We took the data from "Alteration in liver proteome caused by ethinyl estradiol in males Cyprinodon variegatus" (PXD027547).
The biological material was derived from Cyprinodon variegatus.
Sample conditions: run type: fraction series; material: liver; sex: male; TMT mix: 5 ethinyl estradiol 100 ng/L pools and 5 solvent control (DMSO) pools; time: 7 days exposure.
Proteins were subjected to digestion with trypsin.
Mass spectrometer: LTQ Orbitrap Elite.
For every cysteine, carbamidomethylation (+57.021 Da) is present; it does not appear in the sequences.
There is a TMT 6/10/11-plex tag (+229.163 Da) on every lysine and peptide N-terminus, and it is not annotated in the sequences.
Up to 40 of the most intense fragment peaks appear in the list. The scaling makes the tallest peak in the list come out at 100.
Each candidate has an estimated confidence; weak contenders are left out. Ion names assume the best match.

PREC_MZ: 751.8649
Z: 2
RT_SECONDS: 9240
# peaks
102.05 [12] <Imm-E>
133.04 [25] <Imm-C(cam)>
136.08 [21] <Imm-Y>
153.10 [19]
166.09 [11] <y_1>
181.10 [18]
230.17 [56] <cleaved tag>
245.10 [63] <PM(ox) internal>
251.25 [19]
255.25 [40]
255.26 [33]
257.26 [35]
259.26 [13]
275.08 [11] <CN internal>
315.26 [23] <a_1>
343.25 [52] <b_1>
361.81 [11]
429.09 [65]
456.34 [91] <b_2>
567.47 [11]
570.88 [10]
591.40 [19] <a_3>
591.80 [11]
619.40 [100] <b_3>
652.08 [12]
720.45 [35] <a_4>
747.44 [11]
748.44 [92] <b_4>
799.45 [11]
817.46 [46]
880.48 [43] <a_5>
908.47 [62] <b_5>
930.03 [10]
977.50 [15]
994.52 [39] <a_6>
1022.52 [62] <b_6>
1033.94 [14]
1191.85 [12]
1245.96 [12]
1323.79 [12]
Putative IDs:
1) LLYECNPM(ox)AF (0.70)
2) LLYECNP(ox)MAF (0.30)
Precursor neutral mass: 1501.715 Da